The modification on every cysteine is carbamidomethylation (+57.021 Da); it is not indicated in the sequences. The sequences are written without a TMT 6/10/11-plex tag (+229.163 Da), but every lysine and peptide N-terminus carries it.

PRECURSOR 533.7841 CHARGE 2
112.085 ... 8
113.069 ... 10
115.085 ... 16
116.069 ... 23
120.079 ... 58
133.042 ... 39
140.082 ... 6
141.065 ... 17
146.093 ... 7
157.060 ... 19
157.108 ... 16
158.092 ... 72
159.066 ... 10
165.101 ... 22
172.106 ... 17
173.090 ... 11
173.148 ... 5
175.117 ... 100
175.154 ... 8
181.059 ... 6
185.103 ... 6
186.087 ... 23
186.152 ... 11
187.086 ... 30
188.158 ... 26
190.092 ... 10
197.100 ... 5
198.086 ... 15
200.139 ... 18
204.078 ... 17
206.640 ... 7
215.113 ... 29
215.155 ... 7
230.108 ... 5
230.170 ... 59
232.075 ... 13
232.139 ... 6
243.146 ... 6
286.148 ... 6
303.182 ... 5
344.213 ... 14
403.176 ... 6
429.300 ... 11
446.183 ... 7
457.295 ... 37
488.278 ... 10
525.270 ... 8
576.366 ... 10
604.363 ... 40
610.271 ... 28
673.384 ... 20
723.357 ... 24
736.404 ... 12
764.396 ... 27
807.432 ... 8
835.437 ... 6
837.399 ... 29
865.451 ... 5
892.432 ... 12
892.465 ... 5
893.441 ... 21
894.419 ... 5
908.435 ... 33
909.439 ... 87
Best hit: NIFCAGR, very high, 99%
PTMs: only the fixed ones | Molecular formula: C43[13C]4H76N13[15N]O12S | Calculated mass: 1065.5592 Da | Precursor error: -5.2 ppm | Share of listed intensity explained: 51% | Backbone bonds with an ion: 6 of 6 | Source protein: T-complex protein 1 subunit eta (HaLaN_25134, A0A699ZW49) | Position in protein: 243-249 | Neutral mass: 1065.554 Da | Residues whose order the peaks leave open: none
Marked peaks: 120.079 immonium F, 133.042 immonium C(cam), 157.108 y1-H2O, 158.092 y1-NH3, 175.117 y1, 215.113 y2-NH3, 230.170 intact tag, 232.139 y2, 286.148 y3-NH3, 303.182 y3, 344.213 b1, 429.300 a2, 446.183 y4-NH3, 457.295 b2, 525.270 precursor-NH3++, 576.366 a3, 604.363 b3, 610.271 y5, 723.357 y6, 736.404 a4, 764.396 b4, 807.432 a5, 835.437 b5, 892.465 b6

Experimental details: Sample details: organism: Haematococcus pluvialis; material: extracellular vesicles from culture medium; treatment: high light (350 µmol/m2/s) and sodium acetate (45 mM) stress; extract: exosome protein extraction kit, tryptic peptides; method: TMT labelling, HPLC fractionation, LC-MS/MS. The peptides come from proteins digested with trypsin.